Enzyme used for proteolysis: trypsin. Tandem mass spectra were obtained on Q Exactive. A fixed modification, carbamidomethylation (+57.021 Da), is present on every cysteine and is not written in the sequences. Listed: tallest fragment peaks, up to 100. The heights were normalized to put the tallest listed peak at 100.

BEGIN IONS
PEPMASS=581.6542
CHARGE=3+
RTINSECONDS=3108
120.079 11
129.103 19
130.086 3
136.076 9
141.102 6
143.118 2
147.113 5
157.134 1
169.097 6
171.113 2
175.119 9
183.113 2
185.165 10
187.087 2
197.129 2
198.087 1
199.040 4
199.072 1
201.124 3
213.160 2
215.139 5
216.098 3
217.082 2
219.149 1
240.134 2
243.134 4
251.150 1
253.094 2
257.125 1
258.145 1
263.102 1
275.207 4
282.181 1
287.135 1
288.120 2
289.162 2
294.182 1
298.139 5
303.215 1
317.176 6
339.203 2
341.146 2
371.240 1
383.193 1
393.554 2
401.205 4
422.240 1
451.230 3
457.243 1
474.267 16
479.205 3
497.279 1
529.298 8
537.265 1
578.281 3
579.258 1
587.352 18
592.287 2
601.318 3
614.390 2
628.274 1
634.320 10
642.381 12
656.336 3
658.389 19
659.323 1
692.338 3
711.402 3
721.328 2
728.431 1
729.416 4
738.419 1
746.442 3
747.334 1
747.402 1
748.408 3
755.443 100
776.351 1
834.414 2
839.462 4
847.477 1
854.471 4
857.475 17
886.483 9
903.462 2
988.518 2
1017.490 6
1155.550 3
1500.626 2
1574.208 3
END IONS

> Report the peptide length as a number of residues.
Peptide length = 16 residues.

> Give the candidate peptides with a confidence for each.
KLSAEISQMPALGLER
Chance of being right: 0.99

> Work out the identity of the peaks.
[(175.119, "y1"), (474.267, "y4"), (587.352, "y5"), (294.182, "y5++"), (658.389, "y6"), (755.443, "y7"), (886.483, "y8"), (529.298, "b5"), (642.381, "b6"), (729.416, "b7"), (857.475, "b8"), (988.518, "b9"), (287.135, "y2-NH3"), (457.243, "y4-NH3"), (738.419, "y7-NH3"), (711.402, "b7-H2O"), (839.462, "b8-H2O"), (614.390, "a6"), (141.102, "PA-CO internal"), (143.118, "LG-CO internal"), (169.097, "PA internal"), (171.113, "LG internal"), (183.113, "LS-H2O internal"), (198.087, "SQ-H2O internal"), (201.124, "LS internal"), (215.139, "EI-CO internal"), (216.098, "SQ internal"), (243.134, "EI internal"), (282.181, "PAL internal"), (288.120, "SAE internal"), (339.203, "PALG internal"), (401.205, "LSAE internal")]